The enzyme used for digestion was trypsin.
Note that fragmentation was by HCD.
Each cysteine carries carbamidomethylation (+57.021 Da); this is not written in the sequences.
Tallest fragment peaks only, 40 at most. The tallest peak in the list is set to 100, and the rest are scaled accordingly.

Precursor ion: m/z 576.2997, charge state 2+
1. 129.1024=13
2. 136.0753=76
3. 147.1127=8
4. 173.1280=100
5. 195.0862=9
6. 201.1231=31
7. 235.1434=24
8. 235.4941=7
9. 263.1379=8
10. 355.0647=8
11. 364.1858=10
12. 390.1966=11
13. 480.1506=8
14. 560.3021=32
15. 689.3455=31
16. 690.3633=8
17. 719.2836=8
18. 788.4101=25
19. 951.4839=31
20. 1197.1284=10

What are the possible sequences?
{"SLYVEGINEK": "99%"}

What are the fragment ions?
y1	147.1127
y3	390.1966
y5	560.3021
y6	689.3455
y7	788.4101
y8	951.4839
b2	201.1231
b3	364.1858
y1-H2O	129.1024
a2	173.1280
internal YV-CO	235.1434
internal YV	263.1379
Y immonium	136.0753

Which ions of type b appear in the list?
b2 and b3.